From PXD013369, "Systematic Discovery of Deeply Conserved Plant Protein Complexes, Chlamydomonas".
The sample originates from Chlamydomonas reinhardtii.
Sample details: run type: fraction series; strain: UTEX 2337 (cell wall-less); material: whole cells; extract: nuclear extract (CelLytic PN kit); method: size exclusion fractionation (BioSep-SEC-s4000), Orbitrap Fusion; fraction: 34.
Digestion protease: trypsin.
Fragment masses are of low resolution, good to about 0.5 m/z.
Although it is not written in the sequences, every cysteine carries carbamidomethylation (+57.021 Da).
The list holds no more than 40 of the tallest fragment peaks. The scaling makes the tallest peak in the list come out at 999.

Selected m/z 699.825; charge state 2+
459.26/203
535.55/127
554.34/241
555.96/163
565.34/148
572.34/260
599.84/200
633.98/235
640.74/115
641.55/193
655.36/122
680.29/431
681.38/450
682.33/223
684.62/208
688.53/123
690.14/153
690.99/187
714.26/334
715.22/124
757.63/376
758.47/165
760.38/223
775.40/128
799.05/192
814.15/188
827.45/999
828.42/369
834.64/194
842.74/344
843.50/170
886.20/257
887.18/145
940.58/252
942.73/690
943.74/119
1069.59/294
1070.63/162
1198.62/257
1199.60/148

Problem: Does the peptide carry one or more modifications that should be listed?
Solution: Modifications to report: none.

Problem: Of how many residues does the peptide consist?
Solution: It contains 11 residues.

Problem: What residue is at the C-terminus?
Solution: The residue is arginine (R).

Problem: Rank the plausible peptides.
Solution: TVEEIFDDFQR - almost certain

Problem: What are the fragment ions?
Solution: 459.26 = b4, 535.55 = y8²⁺, 554.34 = b5-H2O, 565.34 = y4, 572.34 = b5, 599.84 = y9²⁺, 680.29 = y5, 690.99 = precursor-H2O²⁺, 827.45 = y6, 828.42 = y6 isotope, 940.58 = y7, 1069.59 = y8, 1070.63 = y8 isotope, 1198.62 = y9, 1199.60 = y9 isotope

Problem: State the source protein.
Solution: Alfin N-terminal domain-containing protein (CHLRE_07g320950v5, A0A2K3DJ15), residues 7 to 17.